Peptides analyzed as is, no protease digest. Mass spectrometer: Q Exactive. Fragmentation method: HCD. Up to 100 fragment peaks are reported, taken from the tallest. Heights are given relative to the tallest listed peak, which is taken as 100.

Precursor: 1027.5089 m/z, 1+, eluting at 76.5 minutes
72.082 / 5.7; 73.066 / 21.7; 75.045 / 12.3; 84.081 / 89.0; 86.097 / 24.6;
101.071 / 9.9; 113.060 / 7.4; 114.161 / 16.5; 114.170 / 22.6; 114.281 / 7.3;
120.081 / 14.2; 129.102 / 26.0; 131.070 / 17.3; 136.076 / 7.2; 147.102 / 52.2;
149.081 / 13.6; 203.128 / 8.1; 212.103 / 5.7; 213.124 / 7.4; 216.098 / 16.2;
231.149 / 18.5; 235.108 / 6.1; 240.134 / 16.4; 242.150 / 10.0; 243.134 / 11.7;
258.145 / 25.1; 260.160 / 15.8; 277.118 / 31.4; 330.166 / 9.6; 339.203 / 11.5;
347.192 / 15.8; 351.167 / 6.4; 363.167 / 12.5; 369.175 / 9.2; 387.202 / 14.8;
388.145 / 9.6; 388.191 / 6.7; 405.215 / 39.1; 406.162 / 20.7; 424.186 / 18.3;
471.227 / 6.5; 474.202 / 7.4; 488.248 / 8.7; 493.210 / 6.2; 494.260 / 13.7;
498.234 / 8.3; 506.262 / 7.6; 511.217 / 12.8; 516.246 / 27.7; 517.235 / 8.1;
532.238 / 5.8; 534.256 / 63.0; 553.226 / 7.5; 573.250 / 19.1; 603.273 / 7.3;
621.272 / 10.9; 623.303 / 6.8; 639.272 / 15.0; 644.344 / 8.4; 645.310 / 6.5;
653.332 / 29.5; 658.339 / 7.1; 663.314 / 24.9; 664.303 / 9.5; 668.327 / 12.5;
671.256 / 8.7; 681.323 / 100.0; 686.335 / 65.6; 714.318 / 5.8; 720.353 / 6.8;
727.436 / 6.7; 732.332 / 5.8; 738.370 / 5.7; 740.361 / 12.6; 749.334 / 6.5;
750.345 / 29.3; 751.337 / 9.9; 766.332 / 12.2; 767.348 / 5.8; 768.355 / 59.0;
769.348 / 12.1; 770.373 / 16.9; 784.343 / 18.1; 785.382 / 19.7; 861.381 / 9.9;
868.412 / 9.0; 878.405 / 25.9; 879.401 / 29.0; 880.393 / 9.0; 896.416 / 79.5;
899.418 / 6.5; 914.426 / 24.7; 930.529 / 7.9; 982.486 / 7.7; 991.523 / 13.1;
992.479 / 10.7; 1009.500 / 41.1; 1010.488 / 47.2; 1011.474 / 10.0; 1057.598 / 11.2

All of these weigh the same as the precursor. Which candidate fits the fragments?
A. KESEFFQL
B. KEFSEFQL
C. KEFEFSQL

C, i.e. KEFEFSQL. Matched b and y fragment ions: 6 for A, 8 for B and 12 for C.

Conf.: 0.99
Peak identities: 84.081 [imm(K-NH3)], 86.097 [imm(L/I)], 101.071 [imm(Q)], 120.081 [imm(F)], 216.098 [internal-SQ], 235.108 [internal-FS], 242.150 [y2-H2O], 258.145 [b2], 260.160 [y2], 277.118 [internal-EF], 347.192 [y3], 363.167 [internal-FSQ], 405.215 [b3], 406.162 [internal-EFE], 424.186 [internal-FEF], 494.260 [y4], 506.262 [a4], 511.217 [internal-FEFS], 516.246 [b4-H2O], 517.235 [b4-NH3], 534.256 [b4], 553.226 [internal-EFEF], 623.303 [y5], 653.332 [a5], 663.314 [b5-H2O], 664.303 [b5-NH3], 681.323 [b5], 740.361 [a6], 750.345 [b6-H2O], 751.337 [b6-NH3], 768.355 [b6], 770.373 [y6], 878.405 [b7-H2O], 879.401 [b7-H2O M+1], 896.416 [b7], 899.418 [y7], 1009.500 [parent-H2O], 1010.488 [parent-NH3]